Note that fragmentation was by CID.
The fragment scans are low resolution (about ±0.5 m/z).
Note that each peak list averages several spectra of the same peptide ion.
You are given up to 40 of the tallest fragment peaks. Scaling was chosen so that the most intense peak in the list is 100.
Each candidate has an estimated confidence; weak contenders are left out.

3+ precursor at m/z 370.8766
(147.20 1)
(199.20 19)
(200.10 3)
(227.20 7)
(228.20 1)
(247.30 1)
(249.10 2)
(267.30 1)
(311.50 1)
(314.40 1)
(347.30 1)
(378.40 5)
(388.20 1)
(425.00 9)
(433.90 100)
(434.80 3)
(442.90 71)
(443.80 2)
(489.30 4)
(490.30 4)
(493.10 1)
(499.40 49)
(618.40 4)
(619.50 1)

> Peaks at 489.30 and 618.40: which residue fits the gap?
The difference is 129.10, which corresponds to glutamate (E), residue mass 129.04.

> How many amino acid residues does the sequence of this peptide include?
The peptide is 9 residues long.

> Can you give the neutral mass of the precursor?
With 1.00728 as the proton mass, (m/z − 1.00728) × 3 = 1109.608 Da.

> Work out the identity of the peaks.
489.30 = y4 | 618.40 = y5 +E | 378.40 = y6(2+) +H | 442.90 = y7(2+) +E | 499.40 = y8(2+) +I | 227.20 = b2 +LI | 433.90 = y7-18(2+) | 490.30 = y8-18(2+) | 199.20 = a2 | 619.50 = y5 M+1

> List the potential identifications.
LIEHETIQK (prob. 0.99)

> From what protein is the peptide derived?
Uncharacterized oxidoreductase C26F1.07 (SPAC26F1.07, Q10494), residues 232 to 240.

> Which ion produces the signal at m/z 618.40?
The peak at m/z 618.40 comes from y5, that is, the last 5 residues (ETIQK), charge 1+.

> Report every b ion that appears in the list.
b2.

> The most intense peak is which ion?
At m/z 433.90 the ion is y7-18(2+), which denotes the last 7 residues (EHETIQK), charge 2+ after loss of water.